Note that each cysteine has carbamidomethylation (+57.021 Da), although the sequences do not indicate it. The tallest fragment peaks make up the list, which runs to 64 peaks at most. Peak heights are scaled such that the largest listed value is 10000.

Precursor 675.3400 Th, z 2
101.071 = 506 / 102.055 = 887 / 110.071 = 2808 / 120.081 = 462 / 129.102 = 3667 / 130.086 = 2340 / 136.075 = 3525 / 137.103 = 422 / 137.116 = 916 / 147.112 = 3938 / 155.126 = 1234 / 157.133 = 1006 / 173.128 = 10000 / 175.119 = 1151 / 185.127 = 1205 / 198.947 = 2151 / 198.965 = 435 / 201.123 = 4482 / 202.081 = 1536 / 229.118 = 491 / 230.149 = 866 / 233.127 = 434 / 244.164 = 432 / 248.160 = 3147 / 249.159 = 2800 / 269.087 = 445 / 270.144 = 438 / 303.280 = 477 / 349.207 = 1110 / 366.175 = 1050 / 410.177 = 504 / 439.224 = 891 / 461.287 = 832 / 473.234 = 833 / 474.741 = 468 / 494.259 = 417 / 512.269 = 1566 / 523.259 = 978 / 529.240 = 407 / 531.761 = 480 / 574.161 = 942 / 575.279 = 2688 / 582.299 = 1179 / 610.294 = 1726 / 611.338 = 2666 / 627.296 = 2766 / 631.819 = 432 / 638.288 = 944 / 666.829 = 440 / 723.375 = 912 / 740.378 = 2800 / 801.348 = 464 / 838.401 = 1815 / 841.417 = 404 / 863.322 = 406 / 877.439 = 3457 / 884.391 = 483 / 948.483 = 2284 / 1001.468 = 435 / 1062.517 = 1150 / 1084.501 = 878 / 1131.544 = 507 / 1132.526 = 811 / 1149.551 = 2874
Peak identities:
147.112,y1+ +K
248.160,y2+ +T
349.207,y3+ +T
512.269,y4+ +Y
627.296,y5+ +D
740.378,y6+ +I
877.439,y7+ +H
439.224,y7++
948.483,y8+ +A
474.741,y8++
1062.517,y9+ +N
531.761,y9++
1149.551,y10+ +S
575.279,y10++
631.819,y11++ +L
201.123,b2+ +SL
473.234,b5+ +SNA
610.294,b6+ +H
723.375,b7+ +I
838.401,b8+ +D
1001.468,b9+ +Y
129.102,y1-H2O+
130.086,y1-NH3+
230.149,y2-H2O+
494.259,y4-H2O+
1131.544,y10-H2O+
1132.526,y10-NH3+
270.144,b3-H2O+
1084.501,b10-H2O+
173.128,a2+
582.299,a6+
666.829,prec-NH3++
202.081,int SN
229.118,int ID
366.175,int HID
410.177,int SNAH
529.240,int HIDY
110.071,Imm-H
136.075,Imm-Y
Peptide: SLSNAHIDYTTK, probable
Precursor mass error: +2.3 ppm
Matched intensity: 76%
Cleavages seen: 11 of 11
Protein's organism: Homo sapiens
Order not shown by the fragments: none

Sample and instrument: In terms of species, the sample is from Homo sapiens. Sample conditions: strain: HEK293; material: cells; extract: total proteome; method: SILAC labelling; fraction: 07. The data were collected using HCD fragmentation.